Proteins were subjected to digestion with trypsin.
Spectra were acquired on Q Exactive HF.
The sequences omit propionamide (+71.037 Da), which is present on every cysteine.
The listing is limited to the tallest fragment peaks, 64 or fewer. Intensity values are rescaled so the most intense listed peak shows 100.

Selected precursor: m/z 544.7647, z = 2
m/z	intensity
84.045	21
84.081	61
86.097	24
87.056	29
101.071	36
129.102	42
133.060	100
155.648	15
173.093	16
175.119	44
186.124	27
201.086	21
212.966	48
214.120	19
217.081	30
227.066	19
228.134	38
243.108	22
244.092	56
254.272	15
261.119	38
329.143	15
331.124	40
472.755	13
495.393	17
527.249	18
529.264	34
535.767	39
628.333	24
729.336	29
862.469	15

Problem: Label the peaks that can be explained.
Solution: y1 133.06, y2 261.12, b2 201.09, b5 529.26, b7 729.34, y2-H2O 243.11, y2-NH3 244.09, a2 173.09, p-H2O^2 535.77, immonium E-H2O 84.05, immonium K-NH3 84.08, immonium N 87.06, immonium Q 101.07

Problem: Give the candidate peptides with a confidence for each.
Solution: AEKEAAEVQN
Match confidence: 99%